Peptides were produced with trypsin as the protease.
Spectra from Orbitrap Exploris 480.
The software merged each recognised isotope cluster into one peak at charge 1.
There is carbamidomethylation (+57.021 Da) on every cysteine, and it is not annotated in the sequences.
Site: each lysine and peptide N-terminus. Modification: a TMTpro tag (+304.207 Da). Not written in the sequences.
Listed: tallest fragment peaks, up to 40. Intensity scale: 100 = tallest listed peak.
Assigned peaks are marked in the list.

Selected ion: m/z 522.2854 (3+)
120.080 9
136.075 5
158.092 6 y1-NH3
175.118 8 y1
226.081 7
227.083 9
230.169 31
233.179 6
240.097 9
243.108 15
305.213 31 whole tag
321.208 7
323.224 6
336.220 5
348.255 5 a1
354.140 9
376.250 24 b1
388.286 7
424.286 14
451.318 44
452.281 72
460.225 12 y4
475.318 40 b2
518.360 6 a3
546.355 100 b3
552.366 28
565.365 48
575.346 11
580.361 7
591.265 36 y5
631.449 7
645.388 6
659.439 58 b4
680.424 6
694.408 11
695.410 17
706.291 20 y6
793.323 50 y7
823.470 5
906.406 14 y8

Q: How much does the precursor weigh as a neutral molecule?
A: The calculation (m/z − 1.00728) × 3 returns 1563.834 Da.

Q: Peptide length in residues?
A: Residue count: 12.

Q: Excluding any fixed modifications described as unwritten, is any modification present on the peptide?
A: No, none to report.

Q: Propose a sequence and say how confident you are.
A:
#1 AVALLSDMNNGR: 0.99